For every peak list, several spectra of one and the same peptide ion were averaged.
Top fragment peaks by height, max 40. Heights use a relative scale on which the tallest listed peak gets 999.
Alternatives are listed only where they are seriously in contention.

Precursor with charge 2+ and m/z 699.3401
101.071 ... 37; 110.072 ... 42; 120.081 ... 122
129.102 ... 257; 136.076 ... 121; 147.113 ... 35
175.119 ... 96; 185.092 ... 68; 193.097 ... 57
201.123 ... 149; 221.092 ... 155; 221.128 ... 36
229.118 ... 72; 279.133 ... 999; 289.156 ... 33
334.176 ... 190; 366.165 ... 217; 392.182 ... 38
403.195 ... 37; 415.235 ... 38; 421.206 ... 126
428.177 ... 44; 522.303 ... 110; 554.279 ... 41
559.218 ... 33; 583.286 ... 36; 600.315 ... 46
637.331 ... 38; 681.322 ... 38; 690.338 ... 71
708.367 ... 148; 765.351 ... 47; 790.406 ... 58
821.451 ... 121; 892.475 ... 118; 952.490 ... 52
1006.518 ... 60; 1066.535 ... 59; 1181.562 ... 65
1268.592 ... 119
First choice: KSDN(deam)MIADTVFR
Conf.: confident
PTMs: deamidation on N4
Chemical formula: C59H96N16O21S
Matched intensity: 18%
Source protein: D-alanyl-D-alanine carboxypeptidase DacB (dacB, P24228)
Protein's organism: Escherichia coli
Labelled peaks:
708.367 y6
120.081 Imm-F
821.451 y7
522.303 y4
175.119 y1
952.490 y8
428.177 b4-18
637.331 y5
559.218 b5-18

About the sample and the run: Taxon: Escherichia coli. Frag. method: HCD.